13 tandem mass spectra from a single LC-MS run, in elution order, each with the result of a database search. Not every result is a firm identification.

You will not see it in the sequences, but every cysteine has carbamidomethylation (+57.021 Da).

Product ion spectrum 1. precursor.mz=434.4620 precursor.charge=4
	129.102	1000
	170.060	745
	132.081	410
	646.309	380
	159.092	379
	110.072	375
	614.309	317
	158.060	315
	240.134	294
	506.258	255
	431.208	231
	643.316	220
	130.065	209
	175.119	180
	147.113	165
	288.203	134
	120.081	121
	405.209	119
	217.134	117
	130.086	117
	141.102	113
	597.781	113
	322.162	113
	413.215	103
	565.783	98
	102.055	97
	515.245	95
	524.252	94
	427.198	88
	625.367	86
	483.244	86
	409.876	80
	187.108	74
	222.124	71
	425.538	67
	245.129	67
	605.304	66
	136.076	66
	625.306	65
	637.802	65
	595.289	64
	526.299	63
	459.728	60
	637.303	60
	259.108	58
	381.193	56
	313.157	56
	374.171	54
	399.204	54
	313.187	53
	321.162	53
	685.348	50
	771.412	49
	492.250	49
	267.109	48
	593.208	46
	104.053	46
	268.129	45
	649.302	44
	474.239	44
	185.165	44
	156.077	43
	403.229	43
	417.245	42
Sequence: WEKPFEM(+15.99)KHTTER
Probability: 99%
Next best: none
Formula: C77H115N21O23S | Matched intensity: 42%
Ion assignments:
y1: 175.119
y3: 405.209
y4: 506.258
y5: 643.316
y5^2: 322.162
y6: 771.412
y7^2: 459.728
y8^2: 524.252
y9^2: 597.781
y10^2: 646.309
y10^3: 431.208
y5-H2O: 625.306
y5-H2O^2: 313.157
y8-CH4SO^2: 492.250
y8-H2O^2: 515.245
y9-CH4SO^2: 565.783
y10-CH4SO^2: 614.309
y10-H2O^2: 637.303
y10-NH3^2: 637.802
b3-NH3: 427.198
internal-PFE: 374.171
internal-PFEM(+15.99)K: 649.302
Imm-E: 102.055
Imm-M: 104.053
Imm-H: 110.072
Imm-F: 120.081
Imm-W: 159.092

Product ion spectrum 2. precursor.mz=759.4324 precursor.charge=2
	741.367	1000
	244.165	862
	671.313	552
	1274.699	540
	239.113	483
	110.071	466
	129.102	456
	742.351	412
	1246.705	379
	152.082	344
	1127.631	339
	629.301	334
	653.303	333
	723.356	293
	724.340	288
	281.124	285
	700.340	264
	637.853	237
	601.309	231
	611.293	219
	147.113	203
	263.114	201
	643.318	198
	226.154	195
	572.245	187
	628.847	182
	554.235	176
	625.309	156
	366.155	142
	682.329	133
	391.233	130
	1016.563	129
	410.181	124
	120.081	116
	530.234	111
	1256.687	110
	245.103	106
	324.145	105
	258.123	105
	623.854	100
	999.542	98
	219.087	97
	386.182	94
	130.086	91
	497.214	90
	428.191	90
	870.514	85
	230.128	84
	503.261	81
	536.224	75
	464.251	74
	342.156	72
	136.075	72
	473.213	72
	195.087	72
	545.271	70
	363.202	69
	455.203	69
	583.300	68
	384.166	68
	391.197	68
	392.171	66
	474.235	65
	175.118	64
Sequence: AWSVARLSQKFPK
Probability: 90%
Next best: none
Formula: C71H112N20O17 | Matched intensity: 32%
Ion assignments:
y1: 147.113
y2: 244.165
y3: 391.233
b2: 258.123
b9: 999.542
b10: 1127.631
b11: 1274.699
b11^2: 637.853
y1-H2O: 129.102
y1-NH3: 130.086
y2-H2O: 226.154
b11-H2O: 1256.687
b11-H2O^2: 628.847
a2: 230.128
a11: 1246.705
Imm-F: 120.081

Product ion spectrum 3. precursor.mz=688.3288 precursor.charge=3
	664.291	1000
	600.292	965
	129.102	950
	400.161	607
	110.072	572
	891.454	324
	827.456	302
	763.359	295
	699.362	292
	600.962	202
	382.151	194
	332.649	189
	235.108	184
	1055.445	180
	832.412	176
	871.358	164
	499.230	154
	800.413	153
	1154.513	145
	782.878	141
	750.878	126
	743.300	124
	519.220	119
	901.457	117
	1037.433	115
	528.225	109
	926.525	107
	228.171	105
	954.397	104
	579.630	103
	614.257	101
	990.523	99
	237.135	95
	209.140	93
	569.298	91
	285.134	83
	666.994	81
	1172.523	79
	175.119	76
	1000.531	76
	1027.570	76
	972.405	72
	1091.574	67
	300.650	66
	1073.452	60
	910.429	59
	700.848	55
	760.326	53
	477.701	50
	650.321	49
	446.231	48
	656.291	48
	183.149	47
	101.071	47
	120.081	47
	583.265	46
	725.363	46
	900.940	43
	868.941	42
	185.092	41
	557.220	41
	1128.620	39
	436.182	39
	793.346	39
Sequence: DFHVDEQTTVKVPM(+15.99)MNR
Probability: 50%
Next best: DFHVDEQTTVKVPMM(+15.99)NR (confidence 45%)
Ion assignments (first sequence):
y1: 175.119
y5: 664.291
y5^2: 332.649
y6: 763.359
y7: 891.454
y7^2: 446.231
y8: 990.523
y9: 1091.574
y12^2: 725.363
y13^2: 782.878
y14^2: 832.412
y15^2: 900.940
y15^3: 600.962
b3: 400.161
b4: 499.230
b5: 614.257
b6: 743.300
b7: 871.358
b7^2: 436.182
b8: 972.405
b9: 1073.452
b10: 1172.523
y5-CH4SO: 600.292
y5-CH4SO^2: 300.650
y6-CH4SO: 699.362
y7-CH4SO: 827.456
y8-CH4SO: 926.525
y9-CH4SO: 1027.570
y10-CH4SO: 1128.620
y13-CH4SO^2: 750.878
y14-CH4SO^2: 800.413
y15-CH4SO^2: 868.941
b3-H2O: 382.151
b8-H2O: 954.397
b8-H2O^2: 477.701
b9-H2O: 1055.445
b9-H2O^2: 528.225
b10-H2O: 1154.513
a2: 235.108
p-CH4SO^3: 666.994
internal-HV-CO: 209.140
internal-VK: 228.171
internal-HV: 237.135
internal-FH: 285.134
Imm-Q: 101.071
Imm-H: 110.072
Imm-F: 120.081

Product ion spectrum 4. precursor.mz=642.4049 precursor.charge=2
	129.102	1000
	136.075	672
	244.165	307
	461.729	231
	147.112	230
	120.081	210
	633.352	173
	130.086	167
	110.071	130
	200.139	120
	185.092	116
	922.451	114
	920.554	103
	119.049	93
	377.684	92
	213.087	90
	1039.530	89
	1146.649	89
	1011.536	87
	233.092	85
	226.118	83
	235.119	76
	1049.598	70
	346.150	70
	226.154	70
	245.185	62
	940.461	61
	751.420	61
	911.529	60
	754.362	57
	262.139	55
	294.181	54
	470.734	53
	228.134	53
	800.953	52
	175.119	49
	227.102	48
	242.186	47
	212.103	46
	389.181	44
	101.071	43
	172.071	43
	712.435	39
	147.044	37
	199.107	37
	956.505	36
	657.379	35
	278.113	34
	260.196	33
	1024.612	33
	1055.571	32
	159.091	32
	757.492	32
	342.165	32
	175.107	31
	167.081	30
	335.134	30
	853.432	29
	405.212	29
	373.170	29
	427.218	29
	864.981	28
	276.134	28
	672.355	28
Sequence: KPDITKVELLK
Probability: 60%
Next best: TIDRKSPLILK (confidence 15%)
Ion assignments (first sequence):
y1: 147.112
y2: 260.196
b2: 226.154
b8: 911.529
b9: 1024.612
y1-H2O: 129.102
y1-NH3: 130.086
y2-H2O: 242.186

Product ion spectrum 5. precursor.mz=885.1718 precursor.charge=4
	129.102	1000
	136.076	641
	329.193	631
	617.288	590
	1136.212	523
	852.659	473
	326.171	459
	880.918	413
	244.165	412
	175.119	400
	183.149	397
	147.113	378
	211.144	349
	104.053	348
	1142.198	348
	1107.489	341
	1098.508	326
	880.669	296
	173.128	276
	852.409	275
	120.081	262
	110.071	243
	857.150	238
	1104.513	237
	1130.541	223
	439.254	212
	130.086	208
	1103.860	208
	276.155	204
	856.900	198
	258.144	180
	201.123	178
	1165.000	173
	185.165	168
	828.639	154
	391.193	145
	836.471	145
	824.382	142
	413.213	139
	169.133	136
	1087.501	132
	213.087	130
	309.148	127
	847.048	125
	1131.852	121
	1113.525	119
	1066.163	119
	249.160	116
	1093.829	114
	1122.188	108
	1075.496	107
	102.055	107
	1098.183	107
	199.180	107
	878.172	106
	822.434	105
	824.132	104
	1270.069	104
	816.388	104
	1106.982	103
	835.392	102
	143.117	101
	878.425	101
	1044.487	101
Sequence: unassigned

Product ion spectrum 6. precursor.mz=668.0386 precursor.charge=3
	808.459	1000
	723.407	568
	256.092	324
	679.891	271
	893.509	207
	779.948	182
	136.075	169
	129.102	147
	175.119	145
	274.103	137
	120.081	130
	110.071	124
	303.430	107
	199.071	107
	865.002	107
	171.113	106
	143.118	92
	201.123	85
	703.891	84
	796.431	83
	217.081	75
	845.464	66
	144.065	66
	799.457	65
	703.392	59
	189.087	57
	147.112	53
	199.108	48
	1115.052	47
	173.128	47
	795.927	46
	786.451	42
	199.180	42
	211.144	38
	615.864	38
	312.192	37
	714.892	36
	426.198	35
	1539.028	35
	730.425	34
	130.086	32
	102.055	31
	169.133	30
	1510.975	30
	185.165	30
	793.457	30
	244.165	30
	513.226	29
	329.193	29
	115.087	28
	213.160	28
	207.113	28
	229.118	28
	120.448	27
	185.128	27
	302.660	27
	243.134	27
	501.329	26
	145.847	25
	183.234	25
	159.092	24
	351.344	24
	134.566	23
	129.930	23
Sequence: no confident match

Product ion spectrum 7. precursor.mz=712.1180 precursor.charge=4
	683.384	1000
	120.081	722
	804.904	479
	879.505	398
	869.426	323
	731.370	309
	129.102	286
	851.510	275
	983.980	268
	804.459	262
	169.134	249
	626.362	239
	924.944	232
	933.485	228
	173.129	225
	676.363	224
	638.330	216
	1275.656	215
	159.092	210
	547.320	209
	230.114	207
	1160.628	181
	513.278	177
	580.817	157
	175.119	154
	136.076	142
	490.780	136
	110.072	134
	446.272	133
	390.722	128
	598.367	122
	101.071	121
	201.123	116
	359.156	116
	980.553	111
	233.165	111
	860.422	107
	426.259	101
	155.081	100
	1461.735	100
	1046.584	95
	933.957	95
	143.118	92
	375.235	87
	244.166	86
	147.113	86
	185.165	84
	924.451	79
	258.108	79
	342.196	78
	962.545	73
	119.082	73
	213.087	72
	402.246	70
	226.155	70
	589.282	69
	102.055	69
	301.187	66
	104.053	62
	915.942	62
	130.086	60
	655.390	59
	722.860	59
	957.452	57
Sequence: VREQLGPVTQEFWDNLEKETASLR
Probability: 99%
Next best: none
Formula: C125H197N35O41 | Matched intensity: 79%
Ion assignments:
y1: 175.119
y3: 375.235
y4: 446.272
y5: 547.320
y6: 676.363
y7: 804.459
y9: 1046.584
y10: 1160.628
y10^2: 580.817
y11: 1275.656
y11^2: 638.330
y12: 1461.735
y12^2: 731.370
y13^2: 804.904
y14^2: 869.426
y16^2: 983.980
b4: 513.278
b5: 626.362
b6: 683.384
b6^2: 342.196
b7^2: 390.722
b8: 879.505
b9: 980.553
b9^2: 490.780
y12-NH3^2: 722.860
y14-H2O^2: 860.422
y15-H2O^2: 924.451
y15-NH3^2: 924.944
b2-NH3^2: 120.081
b9-H2O: 962.545
a5: 598.367
a6: 655.390
a8: 851.510
internal-GP: 155.081
internal-VT-CO: 173.129
internal-VT: 201.123
internal-TQ: 230.114
internal-EQ: 258.108
internal-TQE: 359.156
Imm-Q: 101.071
Imm-E: 102.055
Imm-W: 159.092

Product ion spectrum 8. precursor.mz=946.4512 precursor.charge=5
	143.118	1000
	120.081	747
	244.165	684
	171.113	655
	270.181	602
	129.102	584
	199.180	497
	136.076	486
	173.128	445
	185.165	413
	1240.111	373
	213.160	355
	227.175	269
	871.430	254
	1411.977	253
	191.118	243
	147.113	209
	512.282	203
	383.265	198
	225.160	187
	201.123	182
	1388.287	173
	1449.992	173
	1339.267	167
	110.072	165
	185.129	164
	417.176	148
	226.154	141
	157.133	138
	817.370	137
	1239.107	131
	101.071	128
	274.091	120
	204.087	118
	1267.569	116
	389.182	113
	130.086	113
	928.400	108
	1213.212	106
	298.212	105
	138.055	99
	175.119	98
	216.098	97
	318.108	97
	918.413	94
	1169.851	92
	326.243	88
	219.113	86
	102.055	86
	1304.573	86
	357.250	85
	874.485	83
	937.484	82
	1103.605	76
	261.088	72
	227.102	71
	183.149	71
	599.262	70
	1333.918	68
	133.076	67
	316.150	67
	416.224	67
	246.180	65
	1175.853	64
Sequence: unknown

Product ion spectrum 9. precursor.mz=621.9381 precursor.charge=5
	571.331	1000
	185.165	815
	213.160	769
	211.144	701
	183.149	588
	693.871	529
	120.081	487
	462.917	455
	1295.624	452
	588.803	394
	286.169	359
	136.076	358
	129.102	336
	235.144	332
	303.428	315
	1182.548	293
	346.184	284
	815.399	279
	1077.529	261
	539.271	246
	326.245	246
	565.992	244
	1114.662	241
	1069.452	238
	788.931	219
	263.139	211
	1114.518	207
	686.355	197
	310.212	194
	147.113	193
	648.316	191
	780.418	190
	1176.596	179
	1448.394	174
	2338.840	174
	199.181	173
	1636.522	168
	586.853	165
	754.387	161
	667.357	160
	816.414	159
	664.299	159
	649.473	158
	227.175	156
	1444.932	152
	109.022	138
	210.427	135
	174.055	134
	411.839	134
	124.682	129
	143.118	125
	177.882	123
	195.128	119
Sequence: IVLLDESFHPLNELVPLVYVEDPKGNR
Probability: 90%
Next best: none
Formula: C143H225N35O42 | Matched intensity: 63%
Ion assignments:
y3: 346.184
y5: 571.331
y5^2: 286.169
y6: 686.355
y7: 815.399
y9: 1077.529
y9^2: 539.271
y10: 1176.596
y10^2: 588.803
y12^2: 693.871
y12^3: 462.917
b2: 213.160
b3: 326.245
b13^2: 754.387
a2: 185.165
internal-PL-CO: 183.149
internal-LL-CO: 199.181
internal-PL: 211.144
internal-LL: 227.175
internal-VY-CO: 235.144
internal-VY: 263.139
internal-LVP: 310.212
Imm-F: 120.081
Imm-Y: 136.076

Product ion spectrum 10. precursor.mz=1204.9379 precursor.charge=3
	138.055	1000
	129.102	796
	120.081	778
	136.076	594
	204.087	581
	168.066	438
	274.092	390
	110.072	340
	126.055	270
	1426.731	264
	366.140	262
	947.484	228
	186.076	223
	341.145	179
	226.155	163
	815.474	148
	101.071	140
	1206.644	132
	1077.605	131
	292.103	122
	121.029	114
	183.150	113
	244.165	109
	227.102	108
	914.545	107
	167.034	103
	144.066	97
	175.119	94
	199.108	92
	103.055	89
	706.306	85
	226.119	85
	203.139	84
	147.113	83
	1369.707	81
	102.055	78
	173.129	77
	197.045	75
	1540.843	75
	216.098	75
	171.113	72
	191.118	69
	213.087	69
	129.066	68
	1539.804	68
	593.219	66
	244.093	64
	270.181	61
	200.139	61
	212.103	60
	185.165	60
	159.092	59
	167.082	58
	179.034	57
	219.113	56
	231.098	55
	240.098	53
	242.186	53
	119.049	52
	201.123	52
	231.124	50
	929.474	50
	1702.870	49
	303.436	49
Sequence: DSADGFLKIPSKM(+15.99)DFELYLGYEYVTALQNLR
Probability: 90%
Next best: none
Formula: C165H250N38O51S | Matched intensity: 30%
Ion assignments:
y1: 175.119
y7: 815.474
y8: 914.545
y9: 1077.605
y10: 1206.644
y11: 1369.707
y12: 1426.731
y13: 1539.804
y14: 1702.870
b6: 593.219
b7: 706.306
b9: 947.484
b9-H2O: 929.474
internal-ADG: 244.093
Imm-Q: 101.071
Imm-E: 102.055
Imm-F: 120.081
Imm-Y: 136.076

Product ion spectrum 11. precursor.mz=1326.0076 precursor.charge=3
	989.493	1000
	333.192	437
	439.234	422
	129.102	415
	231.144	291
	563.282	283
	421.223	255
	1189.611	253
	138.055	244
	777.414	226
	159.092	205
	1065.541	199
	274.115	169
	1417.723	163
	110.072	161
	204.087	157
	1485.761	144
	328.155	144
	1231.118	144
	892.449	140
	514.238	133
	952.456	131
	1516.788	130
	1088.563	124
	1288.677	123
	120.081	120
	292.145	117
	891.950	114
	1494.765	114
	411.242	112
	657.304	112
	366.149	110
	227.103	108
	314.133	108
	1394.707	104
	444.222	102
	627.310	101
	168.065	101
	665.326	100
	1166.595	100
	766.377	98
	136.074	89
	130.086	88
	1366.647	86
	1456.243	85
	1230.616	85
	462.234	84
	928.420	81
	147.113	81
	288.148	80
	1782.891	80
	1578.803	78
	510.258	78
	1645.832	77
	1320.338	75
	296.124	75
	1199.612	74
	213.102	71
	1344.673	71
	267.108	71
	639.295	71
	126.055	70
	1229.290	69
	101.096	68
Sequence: KYFPETWIWDLVVVSSSGVHEVEVTVPDTITEWK
Probability: 99%
Next best: none
Formula: C187H275N41O55 | Matched intensity: 74%
Ion assignments:
y1: 147.113
y2: 333.192
y3: 462.234
y4: 563.282
y6: 777.414
y7: 892.449
y8: 989.493
y9: 1088.563
y10: 1189.611
y11: 1288.677
y12: 1417.723
y13: 1516.788
y14: 1645.832
y15: 1782.891
y15^2: 891.950
y22^2: 1199.612
y26^2: 1456.243
b3: 439.234
b5: 665.326
b6: 766.377
b7: 952.456
b8: 1065.541
b10: 1366.647
b12: 1578.803
b21^2: 1230.616
b23^2: 1344.673
y1-H2O: 129.102
y1-NH3: 130.086
y3-H2O: 444.222
b3-H2O: 421.223
b26-NH3^2: 1485.761
a3: 411.242
p-NH3^3: 1320.338
internal-PE: 227.103
internal-HE: 267.108
internal-PDT-H2O: 296.124
internal-PDT: 314.133
internal-PETWI: 627.310
Imm-H: 110.072
Imm-F: 120.081
Imm-Y: 136.074
Imm-W: 159.092
b21^2 M+1: 1231.118

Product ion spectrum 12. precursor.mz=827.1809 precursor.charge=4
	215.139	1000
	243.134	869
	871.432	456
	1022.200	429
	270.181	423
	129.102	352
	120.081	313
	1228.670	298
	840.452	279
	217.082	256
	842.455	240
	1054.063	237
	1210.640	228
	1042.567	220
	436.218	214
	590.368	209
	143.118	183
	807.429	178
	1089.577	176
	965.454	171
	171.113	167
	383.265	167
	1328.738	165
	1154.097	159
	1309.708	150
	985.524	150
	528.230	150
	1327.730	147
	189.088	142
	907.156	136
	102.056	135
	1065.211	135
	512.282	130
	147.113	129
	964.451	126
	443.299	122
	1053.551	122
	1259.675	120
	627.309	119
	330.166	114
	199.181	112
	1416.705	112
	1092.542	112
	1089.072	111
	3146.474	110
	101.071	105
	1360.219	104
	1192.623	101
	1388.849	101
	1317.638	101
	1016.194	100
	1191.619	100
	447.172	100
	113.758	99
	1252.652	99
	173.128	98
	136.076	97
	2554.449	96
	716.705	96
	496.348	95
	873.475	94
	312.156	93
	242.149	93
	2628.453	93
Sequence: LESEETVVLEAHGGQGTIQVSVTVHDFPAKK
Probability: 90%
Next best: none
Formula: C145H233N39O49 | Matched intensity: 43%
Ion assignments:
y1: 147.113
y4: 443.299
y5: 590.368
y7: 842.455
y9: 1042.567
y11: 1228.670
y12: 1327.730
y20^2: 1053.551
y21^2: 1089.072
y24^2: 1259.675
b2: 243.134
b3: 330.166
y1-H2O: 129.102
b3-H2O: 312.156
a2: 215.139
internal-SEET: 447.172
Imm-Q: 101.071
Imm-E: 102.056
Imm-F: 120.081
y21^2 M+1: 1089.577
y12 M+1: 1328.738

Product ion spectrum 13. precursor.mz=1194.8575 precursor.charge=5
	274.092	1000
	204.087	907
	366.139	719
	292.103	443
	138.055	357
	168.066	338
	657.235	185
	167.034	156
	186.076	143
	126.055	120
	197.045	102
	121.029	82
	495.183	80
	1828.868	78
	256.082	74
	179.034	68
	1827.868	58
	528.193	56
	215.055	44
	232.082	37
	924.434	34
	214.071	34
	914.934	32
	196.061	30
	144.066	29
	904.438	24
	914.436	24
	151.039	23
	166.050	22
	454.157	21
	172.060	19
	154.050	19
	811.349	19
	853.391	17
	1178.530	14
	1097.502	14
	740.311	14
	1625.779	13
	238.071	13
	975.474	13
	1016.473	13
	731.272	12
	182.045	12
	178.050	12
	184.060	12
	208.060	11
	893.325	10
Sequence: unidentified

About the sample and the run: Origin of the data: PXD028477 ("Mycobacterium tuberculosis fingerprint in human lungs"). Species listed for the study: Homo sapiens and Mycobacterium tuberculosis H37Rv. EBC lyophilised; 35 µg protein in 5% SDS, TCEP/chloroacetamide, S-Trap trypsin digestion; nanoLC C18 50 cm, 60 min gradient, Q Exactive HF-X DDA top12 HCD; Mascot search against human and M. tuberculosis H37Rv. Proteolytic enzyme: trypsin. What were the spectra measured on? Q Exactive HF-X.